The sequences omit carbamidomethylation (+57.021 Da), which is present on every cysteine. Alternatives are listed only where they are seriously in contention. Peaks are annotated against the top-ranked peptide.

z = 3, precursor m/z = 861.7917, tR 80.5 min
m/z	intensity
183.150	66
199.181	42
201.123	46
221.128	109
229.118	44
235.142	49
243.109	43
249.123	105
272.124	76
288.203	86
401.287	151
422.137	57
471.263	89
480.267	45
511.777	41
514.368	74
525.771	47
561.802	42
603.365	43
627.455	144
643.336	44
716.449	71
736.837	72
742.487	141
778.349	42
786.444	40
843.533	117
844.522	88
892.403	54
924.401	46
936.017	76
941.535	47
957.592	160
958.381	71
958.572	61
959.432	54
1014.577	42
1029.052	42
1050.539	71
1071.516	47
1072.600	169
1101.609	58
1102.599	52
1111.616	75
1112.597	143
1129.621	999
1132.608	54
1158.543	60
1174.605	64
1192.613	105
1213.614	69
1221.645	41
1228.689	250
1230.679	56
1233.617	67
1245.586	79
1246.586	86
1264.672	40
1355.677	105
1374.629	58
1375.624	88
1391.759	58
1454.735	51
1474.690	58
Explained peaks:
288.203	y2
401.287	y3
514.368	y4
627.455	y5
742.487	y6
843.533	y7
1072.600	y9
1129.621	y10
1228.689	y11
1391.759	y12
603.365	b6
716.449	b7
1192.613	b12
1355.677	b13
1454.735	b14
1111.616	y10-H2O
1112.597	y10-NH3
1050.539	y19-H2O(2+)
1014.577	b11-H2O
1174.605	b12-H2O
201.123	DL-CO internal
229.118	DL internal
272.124	VGD internal
Putative IDs:
1) AAPIIHLGATSCYVGDNTDLIILR (almost certain, 99%)
Modified residues: only the fixed ones
Intensity explained: 55%
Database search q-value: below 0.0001
Taxon: Nasonia vitripennis
Precursor neutral mass: 2582.353 Da

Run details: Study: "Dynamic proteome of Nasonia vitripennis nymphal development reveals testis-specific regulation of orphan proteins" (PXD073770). The sample derives from Nasonia vitripennis. Digestion enzyme: trypsin. Instrument = Q Exactive HF.